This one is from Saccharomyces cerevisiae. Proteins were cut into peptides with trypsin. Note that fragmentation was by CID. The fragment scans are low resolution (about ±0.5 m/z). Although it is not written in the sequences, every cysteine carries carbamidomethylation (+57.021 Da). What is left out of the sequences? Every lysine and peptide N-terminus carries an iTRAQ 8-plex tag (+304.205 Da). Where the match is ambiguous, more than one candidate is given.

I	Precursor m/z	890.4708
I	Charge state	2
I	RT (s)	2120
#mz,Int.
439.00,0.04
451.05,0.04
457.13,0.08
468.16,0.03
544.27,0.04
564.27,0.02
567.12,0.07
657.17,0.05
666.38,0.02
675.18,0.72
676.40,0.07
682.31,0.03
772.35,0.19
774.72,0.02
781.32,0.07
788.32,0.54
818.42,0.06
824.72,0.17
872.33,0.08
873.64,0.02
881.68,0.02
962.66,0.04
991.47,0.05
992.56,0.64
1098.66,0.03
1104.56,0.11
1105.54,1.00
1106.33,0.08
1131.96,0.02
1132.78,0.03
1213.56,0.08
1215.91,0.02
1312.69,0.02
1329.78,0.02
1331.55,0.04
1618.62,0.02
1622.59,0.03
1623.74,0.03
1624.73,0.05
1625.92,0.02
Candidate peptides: {"YVDPNVLPETESL": "confident"}
Chemical formula: C73[13C]7H126N17[15N]O27
Calculated mass: 1778.9245 Da
Intensity explained: 69%
Cleavages seen: 6 of 12
Protein's organism: Saccharomyces cerevisiae
Measured neutral mass: 1778.927 Da
Order not fixed by the main ion series: P4-V6, P8-E9, T10-L13
Interpreted peaks: 468.16 b_1, 567.12 b_2, 657.17 y_6-H2O, 675.18 y_6, 682.31 b_3, 788.32 y_7, 992.56 b_6, 1098.66 y_10, 1105.54 b_7, 1213.56 y_11, 1312.69 y_12, 1331.55 b_9